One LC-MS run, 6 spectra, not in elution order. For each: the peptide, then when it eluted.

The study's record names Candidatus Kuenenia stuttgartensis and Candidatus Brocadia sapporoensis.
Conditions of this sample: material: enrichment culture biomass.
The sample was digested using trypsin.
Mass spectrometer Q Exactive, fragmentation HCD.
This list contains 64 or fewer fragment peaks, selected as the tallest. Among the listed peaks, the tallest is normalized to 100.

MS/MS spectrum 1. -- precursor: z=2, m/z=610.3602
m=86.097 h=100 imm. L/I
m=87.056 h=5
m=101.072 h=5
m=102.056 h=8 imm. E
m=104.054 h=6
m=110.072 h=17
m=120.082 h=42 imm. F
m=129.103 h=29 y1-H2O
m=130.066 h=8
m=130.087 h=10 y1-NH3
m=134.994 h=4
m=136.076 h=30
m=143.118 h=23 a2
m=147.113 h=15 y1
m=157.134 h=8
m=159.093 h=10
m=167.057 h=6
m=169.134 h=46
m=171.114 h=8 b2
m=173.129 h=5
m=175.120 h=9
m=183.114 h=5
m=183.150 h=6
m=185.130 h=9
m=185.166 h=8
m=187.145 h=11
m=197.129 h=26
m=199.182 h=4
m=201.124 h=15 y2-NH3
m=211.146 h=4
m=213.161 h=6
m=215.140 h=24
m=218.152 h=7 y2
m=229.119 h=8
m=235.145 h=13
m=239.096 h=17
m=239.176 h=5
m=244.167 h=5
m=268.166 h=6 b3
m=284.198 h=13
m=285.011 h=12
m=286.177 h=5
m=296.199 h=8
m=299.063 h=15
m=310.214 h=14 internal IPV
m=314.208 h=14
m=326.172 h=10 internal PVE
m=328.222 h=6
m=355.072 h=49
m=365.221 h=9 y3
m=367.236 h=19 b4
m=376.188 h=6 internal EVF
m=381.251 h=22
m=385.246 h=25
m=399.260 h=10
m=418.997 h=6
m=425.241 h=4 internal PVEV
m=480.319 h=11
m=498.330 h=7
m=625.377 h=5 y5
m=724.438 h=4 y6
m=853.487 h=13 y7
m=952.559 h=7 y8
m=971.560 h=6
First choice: GIPVEVFIFAK
Assignment confidence: 99%
Eluted at 96.0 min

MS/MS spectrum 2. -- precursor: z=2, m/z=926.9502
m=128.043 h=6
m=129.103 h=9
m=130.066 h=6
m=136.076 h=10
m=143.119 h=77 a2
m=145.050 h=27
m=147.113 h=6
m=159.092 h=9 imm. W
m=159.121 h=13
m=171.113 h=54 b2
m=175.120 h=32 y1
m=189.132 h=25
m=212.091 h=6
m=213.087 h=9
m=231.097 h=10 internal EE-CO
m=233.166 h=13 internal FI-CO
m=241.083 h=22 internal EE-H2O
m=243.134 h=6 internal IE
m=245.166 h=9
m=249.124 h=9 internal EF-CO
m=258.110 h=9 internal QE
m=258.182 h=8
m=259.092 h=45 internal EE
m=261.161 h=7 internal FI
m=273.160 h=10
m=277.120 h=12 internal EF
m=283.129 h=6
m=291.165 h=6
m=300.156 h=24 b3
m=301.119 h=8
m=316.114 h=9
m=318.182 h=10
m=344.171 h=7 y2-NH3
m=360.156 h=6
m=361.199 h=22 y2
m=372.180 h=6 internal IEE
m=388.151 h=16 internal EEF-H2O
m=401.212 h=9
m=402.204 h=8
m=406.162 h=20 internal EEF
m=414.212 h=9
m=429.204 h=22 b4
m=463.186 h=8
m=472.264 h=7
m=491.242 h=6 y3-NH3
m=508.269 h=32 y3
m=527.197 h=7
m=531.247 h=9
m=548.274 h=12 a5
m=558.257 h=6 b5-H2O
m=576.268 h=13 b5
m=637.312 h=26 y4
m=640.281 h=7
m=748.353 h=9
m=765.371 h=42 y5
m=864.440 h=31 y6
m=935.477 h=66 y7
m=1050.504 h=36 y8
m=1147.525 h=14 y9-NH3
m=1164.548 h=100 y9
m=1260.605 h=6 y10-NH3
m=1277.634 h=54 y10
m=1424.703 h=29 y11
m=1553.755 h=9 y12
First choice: GIEEFINDAVQEFWR
Assignment confidence: 99%
Eluted at 109.0 min

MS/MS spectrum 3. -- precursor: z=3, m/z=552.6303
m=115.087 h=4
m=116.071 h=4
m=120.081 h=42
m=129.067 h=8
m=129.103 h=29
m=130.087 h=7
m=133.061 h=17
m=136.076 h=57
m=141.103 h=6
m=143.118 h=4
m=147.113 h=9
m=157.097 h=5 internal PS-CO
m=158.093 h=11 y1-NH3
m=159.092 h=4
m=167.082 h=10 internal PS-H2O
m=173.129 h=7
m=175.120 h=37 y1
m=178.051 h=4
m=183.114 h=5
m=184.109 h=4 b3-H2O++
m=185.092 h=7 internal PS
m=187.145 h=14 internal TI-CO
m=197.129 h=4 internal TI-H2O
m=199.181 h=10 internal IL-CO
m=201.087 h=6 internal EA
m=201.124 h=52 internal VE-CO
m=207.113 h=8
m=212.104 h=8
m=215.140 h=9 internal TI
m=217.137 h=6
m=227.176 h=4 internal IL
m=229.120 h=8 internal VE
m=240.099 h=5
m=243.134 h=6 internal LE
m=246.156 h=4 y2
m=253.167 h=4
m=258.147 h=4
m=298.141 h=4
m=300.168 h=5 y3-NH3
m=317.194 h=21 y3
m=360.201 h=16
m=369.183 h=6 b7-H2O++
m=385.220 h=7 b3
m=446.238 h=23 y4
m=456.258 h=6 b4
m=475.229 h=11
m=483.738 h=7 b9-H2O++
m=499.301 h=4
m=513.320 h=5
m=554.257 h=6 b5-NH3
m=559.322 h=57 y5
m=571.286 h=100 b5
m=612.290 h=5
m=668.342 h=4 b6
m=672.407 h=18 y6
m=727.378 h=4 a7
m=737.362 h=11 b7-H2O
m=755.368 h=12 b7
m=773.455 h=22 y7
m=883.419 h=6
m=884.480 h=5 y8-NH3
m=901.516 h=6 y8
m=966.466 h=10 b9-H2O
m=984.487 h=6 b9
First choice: RVEADPSQTILEAAR
Assignment confidence: 99%
Eluted at 52.8 min

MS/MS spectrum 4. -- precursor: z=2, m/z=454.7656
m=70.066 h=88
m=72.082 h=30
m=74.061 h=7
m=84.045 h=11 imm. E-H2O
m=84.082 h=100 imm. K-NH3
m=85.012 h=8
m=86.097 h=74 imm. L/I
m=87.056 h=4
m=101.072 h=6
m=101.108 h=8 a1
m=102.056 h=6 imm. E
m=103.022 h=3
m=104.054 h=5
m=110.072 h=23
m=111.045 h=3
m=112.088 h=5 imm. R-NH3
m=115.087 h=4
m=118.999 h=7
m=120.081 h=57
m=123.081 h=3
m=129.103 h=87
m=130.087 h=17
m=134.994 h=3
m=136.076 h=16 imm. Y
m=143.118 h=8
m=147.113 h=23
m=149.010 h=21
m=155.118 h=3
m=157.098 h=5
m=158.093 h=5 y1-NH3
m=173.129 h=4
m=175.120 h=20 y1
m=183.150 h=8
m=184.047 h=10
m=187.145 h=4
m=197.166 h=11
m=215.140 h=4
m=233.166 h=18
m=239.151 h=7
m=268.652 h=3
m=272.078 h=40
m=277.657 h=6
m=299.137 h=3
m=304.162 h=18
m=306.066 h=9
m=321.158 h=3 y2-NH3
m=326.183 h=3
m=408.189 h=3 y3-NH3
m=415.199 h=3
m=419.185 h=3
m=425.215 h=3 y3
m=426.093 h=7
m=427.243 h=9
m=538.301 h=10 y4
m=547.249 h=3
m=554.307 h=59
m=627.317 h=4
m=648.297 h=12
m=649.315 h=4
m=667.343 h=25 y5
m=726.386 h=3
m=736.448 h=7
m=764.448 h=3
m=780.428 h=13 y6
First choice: KIEISYR
Assignment confidence: 99%
Eluted at 23.2 min

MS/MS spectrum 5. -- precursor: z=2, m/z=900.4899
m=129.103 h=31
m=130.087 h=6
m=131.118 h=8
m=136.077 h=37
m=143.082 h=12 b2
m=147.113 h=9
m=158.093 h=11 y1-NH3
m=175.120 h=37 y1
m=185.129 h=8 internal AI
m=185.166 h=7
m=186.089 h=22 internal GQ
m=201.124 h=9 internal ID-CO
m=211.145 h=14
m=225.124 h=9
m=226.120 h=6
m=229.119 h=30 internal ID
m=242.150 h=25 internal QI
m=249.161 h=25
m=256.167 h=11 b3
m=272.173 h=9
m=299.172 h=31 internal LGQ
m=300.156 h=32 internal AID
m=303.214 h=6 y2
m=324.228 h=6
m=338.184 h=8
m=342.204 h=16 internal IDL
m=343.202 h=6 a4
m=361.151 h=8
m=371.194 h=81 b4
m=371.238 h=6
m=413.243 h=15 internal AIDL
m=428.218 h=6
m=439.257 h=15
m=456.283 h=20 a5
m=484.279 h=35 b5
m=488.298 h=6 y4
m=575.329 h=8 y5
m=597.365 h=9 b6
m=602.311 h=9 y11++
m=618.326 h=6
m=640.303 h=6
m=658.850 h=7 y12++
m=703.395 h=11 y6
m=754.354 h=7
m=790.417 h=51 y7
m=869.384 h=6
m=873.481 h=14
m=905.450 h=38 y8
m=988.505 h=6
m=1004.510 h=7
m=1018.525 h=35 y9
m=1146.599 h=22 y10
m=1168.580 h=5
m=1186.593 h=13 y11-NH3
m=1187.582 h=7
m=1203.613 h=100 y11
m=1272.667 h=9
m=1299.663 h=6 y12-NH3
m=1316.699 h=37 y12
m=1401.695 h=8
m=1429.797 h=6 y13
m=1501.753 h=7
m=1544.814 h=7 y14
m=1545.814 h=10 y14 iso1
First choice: AAIDLLGQIDSQSGQKR
Assignment confidence: 99%
Eluted at 67.0 min

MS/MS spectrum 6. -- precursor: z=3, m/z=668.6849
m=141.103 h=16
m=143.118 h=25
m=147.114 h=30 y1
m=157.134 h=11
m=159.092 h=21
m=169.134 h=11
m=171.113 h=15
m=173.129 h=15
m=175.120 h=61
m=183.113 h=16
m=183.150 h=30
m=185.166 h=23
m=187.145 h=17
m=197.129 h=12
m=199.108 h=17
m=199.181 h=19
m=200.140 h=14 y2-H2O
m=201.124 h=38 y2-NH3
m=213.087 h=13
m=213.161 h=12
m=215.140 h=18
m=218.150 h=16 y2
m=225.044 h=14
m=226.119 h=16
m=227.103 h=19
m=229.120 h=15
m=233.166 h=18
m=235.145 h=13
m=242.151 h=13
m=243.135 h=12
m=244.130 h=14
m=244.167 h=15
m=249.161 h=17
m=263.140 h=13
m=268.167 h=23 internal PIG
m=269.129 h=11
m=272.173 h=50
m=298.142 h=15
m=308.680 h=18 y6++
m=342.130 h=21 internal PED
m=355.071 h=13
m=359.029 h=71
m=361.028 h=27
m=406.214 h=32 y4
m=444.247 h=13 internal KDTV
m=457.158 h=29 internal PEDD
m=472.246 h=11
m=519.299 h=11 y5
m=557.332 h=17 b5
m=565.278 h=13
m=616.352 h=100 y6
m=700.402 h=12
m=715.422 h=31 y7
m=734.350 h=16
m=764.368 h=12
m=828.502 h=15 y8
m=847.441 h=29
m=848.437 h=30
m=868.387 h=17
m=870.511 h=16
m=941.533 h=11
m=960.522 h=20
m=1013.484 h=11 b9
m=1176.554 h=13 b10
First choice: IKDTVPEDDYIVPIGMAK
Assignment confidence: 99%
Eluted at 72.3 min